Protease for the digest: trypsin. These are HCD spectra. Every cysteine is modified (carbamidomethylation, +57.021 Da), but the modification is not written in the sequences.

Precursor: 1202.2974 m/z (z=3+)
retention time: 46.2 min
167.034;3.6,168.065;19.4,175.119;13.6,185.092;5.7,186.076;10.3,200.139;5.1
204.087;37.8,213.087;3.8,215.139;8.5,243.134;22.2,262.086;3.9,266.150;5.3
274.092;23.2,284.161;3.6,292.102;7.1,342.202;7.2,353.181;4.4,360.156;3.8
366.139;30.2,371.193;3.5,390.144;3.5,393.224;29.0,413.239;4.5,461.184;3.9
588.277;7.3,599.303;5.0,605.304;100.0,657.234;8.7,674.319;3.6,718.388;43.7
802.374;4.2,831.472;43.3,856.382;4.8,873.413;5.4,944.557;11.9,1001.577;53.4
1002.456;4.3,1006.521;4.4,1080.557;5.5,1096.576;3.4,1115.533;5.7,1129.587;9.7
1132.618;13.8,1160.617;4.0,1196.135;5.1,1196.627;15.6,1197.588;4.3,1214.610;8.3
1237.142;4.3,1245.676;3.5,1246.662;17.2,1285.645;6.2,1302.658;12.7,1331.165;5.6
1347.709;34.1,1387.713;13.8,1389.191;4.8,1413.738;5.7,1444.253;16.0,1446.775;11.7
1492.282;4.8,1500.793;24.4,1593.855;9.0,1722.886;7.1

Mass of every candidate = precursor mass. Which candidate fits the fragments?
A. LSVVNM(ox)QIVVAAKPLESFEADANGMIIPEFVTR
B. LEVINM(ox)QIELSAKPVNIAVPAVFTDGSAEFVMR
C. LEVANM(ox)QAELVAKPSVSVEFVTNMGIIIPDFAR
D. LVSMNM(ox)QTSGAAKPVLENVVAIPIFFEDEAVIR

C
Looking at matched b and y ions, we get 3 for A, 3 for B, 36 for C and 2 for D.

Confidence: near certain
Ions assigned: {"y_1": 175.119, "int. PS": 185.092, "int. AK": 200.139, "int. PD": 213.087, "a_2": 215.139, "b_2": 243.134, "int. NM(ox)": 262.086, "int. PSV-18": 266.150, "int. PSV": 284.161, "b_3": 342.202, "int. PDF": 360.156, "int. PSVS": 371.193, "int. NM(ox)Q": 390.144, "y_3": 393.224, "b_4": 413.239, "int. ANM(ox)Q": 461.184, "y_5-17": 588.277, "int. PSVSVE": 599.303, "y_5": 605.304, "b_6": 674.319, "y_6": 718.388, "b_7": 802.374, "y_7": 831.472, "b_8-17": 856.382, "b_8": 873.413, "y_8": 944.557, "y_9": 1001.577, "b_9": 1002.456, "b_19(2+)": 1006.521, "y_20(2+)": 1096.576, "b_10": 1115.533, "b_21(2+)": 1129.587, "y_10": 1132.618, "y_21(2+)": 1160.617, "y_22(2+)": 1196.135, "precursor-17(3+)": 1196.627, "b_11-17": 1197.588, "b_11": 1214.610, "b_23(2+)": 1237.142, "y_23(2+)": 1245.676, "y_11": 1246.662, "b_12": 1285.645, "b_24(2+)": 1302.658, "b_25(2+)": 1331.165, "y_12": 1347.709, "b_26(2+)": 1387.713, "b_13": 1413.738, "b_27(2+)": 1444.253, "y_13": 1446.775, "b_28-17(2+)": 1492.282, "b_28(2+)": 1500.793, "y_14": 1593.855, "y_15": 1722.886}